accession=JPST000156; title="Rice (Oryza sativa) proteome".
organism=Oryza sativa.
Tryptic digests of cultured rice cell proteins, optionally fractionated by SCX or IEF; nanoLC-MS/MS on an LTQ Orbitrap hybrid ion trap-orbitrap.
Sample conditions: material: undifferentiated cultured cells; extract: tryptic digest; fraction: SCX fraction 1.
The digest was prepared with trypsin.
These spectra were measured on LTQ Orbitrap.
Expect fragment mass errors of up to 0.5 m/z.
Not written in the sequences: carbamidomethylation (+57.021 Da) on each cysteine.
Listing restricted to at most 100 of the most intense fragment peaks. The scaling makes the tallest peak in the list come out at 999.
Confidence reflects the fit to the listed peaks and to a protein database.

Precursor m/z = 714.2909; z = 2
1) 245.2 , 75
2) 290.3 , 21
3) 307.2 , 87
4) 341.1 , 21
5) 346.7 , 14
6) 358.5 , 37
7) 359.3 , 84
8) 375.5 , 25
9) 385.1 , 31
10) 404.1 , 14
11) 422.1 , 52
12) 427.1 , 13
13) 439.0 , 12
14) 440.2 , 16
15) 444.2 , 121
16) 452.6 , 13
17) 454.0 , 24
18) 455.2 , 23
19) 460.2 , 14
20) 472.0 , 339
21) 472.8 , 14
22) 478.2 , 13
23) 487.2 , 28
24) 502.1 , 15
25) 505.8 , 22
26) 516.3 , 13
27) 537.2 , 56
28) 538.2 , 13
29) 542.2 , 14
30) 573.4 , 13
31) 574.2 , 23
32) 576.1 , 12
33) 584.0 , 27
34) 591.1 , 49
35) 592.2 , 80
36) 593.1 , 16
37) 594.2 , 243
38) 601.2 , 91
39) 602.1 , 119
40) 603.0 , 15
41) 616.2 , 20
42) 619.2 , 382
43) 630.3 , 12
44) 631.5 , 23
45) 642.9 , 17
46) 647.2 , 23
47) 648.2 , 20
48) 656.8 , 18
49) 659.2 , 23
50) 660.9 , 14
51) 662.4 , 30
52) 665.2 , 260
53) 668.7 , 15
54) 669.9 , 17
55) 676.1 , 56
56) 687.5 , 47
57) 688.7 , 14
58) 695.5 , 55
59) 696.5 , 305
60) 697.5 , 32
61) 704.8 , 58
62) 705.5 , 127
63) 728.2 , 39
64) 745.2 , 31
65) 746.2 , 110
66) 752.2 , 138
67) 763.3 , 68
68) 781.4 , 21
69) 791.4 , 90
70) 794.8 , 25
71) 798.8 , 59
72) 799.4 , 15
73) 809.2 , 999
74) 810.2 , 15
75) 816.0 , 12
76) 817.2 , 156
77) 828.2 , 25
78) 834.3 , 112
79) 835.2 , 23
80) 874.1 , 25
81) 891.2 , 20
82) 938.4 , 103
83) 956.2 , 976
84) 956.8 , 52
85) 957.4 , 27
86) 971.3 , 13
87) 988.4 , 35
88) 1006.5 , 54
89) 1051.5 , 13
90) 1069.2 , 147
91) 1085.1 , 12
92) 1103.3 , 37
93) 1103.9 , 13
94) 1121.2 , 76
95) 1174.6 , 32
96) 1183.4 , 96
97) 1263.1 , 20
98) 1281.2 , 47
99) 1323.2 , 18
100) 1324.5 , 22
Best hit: DENLFGSAGDDCK
Match confidence: very high
Mods: only the fixed ones
Molecular formula: C57H86N16O25S
Mass error: +0.1 ppm
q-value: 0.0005
From protein: Os09g0540600 protein (Os09g0540600, Q0IZZ1)
Location: 223-235
Precursor neutral mass: 1426.567 Da
Ions assigned: 307.2 -> y2, 422.1 -> y3, 537.2 -> y4, 594.2 -> y5, 665.2 -> y6, 752.2 -> y7, 809.2 -> y8, 956.2 -> y9, 1069.2 -> y10, 1183.4 -> y11, 592.2 -> y11++, 359.3 -> b3, 472.0 -> b4, 619.2 -> b5, 676.1 -> b6, 763.3 -> b7, 834.3 -> b8, 1006.5 -> b10, 1121.2 -> b11, 1281.2 -> b12, 647.2 -> y6-H2O, 938.4 -> y9-H2O, 341.1 -> b3-H2O, 454.0 -> b4-H2O, 601.2 -> b5-H2O, 602.1 -> b5-NH3, 659.2 -> b6-NH3, 745.2 -> b7-H2O, 746.2 -> b7-NH3, 817.2 -> b8-NH3, 988.4 -> b10-H2O, 1103.3 -> b11-H2O, 444.2 -> a4, 591.1 -> a5, 705.5 -> precursor-H2O++, 538.2 -> y4 iso1, 603.0 -> b5-NH3 iso1, 810.2 -> y8 iso1, 835.2 -> b8 iso1